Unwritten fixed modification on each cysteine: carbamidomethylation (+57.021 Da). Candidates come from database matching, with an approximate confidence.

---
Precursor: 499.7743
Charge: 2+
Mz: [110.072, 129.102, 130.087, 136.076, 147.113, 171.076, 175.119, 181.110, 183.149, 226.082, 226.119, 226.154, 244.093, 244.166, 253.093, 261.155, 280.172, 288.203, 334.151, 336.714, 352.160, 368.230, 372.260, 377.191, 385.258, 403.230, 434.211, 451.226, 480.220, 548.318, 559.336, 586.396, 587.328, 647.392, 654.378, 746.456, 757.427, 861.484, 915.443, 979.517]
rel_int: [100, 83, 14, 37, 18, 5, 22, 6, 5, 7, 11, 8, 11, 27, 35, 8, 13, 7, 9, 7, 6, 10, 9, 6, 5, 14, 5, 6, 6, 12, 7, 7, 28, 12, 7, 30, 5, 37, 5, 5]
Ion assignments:
imm(H)	110.072
imm(Y)	136.076
y1	175.119
b4(2+)	226.119
b2	253.093
y2	288.203
b3-H2O	334.151
b3	352.160
y3-NH3	368.230
y3	385.258
b4	451.226
y4	548.318
y5	647.392
y6	746.456
y7	861.484
Rank 1: HDVVYPIR
Estimated confidence: secure
Elemental formula: C46H71N13O12
Mass error: -0.5 ppm
Intensity explained: 52%
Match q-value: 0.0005
From protein: Alpha-1,4 glucan phosphorylase (LOC100827967, I1HTF8)
Residues: 188-195
Protein's organism: Brachypodium distachyon
Precursor neutral mass: 997.534 Da
Stretches of unproven order: none

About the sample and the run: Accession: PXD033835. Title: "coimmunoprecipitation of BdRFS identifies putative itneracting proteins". The sample was obtained from Brachypodium distachyon. Protein digestion was performed with trypsin. These spectra were measured on Q Exactive HF. These are deconvoluted peaks, so an ion of higher charge, the precursor included, can appear at its 1+ m/z.